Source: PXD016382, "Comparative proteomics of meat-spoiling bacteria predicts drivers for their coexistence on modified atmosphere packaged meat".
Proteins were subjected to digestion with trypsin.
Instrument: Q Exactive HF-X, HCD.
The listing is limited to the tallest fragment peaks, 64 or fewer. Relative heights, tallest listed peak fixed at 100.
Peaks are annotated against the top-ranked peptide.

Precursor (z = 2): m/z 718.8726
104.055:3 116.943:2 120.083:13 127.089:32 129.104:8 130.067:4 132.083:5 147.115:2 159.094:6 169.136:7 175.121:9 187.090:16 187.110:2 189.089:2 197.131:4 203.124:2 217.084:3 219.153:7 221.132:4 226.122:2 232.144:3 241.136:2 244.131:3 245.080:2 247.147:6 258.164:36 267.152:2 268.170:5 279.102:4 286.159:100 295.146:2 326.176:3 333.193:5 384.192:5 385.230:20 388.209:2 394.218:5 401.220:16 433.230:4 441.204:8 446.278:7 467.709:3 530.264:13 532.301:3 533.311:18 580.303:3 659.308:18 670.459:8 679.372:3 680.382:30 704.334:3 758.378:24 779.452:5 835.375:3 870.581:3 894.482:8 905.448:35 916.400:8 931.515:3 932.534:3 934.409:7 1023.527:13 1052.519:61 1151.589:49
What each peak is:
- 286.16: b2+
- 1052.52: y8+
- 1151.59: y9+
- 258.16: a2+
- 905.45: y7+
- 758.38: y6+
- 385.23: b3+
- 659.31: y5+
- 401.22: y3+
- 530.26: y4+
- 120.08: F immonium
- 175.12: y1+
- 219.15: int. VF-CO
- 247.15: int. VF
- 159.09: W immonium
- 394.22: int. VFF
- 384.19: y3-NH3+
- 433.23: int. WVF
- 532.30: b4+
- 580.30: int. WVFF
- 679.37: b5+
- 295.15: int. FF
- 267.15: int. FF-CO
Plausible peptides:
  VWVFFVEEPER - 0.99
Elemental formula: C70H97N15O18
Monoisotopic mass: 1435.7136 Da
Cleavages seen: 8 of 10
Residues whose order the peaks leave open: V1-W2, P9-E10